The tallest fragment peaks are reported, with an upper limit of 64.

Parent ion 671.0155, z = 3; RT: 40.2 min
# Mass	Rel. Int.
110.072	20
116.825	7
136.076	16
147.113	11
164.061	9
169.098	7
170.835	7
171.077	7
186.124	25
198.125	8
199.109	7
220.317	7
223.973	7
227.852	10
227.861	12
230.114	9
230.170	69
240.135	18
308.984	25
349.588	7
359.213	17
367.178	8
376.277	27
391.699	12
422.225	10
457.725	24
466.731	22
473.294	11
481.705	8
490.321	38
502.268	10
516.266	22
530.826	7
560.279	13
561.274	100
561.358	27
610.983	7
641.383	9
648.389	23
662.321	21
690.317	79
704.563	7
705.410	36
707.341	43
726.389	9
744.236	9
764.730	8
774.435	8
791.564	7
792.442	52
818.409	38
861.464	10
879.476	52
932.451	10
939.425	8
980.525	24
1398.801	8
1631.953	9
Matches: {"ESDEK[+229.1629]NVTSSGSANK[+229.1629]": 0.99}
Modified residues: a TMT 6/10/11-plex tag on K5 and a TMT 6/10/11-plex tag on K15 | Formula: C76[13C]8H141N21[15N]2O33 | Intensity explained: 44% | Backbone bonds with an ion: 10 of 14 | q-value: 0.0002 | Species: Drosophila melanogaster
Assignments: intact tag at 230.17, y(1) at 376.28, b(6)-H2O^2 at 457.73, b(6)^2 at 466.73, y(2)-NH3 at 473.29, y(2) at 490.32, b(7)^2 at 516.27, y(3) at 561.36, y(4) at 648.39, y(5) at 705.41, y(6)-H2O at 774.44, y(6) at 792.44, b(5) at 818.41, y(7)-H2O at 861.46, y(7) at 879.48, b(6) at 932.45, y(8) at 980.53

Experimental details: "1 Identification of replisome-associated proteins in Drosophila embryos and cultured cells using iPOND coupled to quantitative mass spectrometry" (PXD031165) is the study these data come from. Sample from Drosophila melanogaster. Recorded for this sample: extract: iPOND streptavidin pull-down of EdU-labelled nascent chromatin; multiplexed conditions: EdU pulse and thymidine chase replicates. Enzyme: trypsin. Peptides were fragmented with HCD.